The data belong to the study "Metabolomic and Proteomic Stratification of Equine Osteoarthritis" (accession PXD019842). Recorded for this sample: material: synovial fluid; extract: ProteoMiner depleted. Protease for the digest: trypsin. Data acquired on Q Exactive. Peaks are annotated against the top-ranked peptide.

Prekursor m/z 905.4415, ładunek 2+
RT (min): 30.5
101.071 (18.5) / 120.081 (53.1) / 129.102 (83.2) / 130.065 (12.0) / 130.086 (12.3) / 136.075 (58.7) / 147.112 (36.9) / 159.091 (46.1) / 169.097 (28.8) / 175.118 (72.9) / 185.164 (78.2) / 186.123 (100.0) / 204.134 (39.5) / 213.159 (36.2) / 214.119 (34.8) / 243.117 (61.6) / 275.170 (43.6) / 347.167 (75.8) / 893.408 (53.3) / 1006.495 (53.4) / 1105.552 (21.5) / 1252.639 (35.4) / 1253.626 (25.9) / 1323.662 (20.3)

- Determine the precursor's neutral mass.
  The neutral mass is 1808.868 Da, from (m/z − 1.00728) × 2.

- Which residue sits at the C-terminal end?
  That is arginine (R).

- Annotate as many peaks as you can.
  175.118: y1 +R, 347.167: y3 +GD, 893.408: y8, 1006.495: y9 +I, 1105.552: y10 +V, 1252.639: y11 +F, 1323.662: y12 +A, 214.119: b2 +NV, 186.123: a2, 185.164: internal VI-CO, 213.159: internal VI, 101.071: immonium Q, 120.081: immonium F

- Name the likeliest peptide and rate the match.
  NVDGTAFVIFGVQDGDR (prob. 0.99)

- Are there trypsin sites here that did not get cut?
  No missed sites.

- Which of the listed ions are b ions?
  b2.

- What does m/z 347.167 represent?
  m/z 347.167 is identified as y3, representing the last 3 residues (GDR), charge 1+.

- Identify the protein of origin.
  Complement C3 (C3, A0A9L0RG95), residues 337 to 353.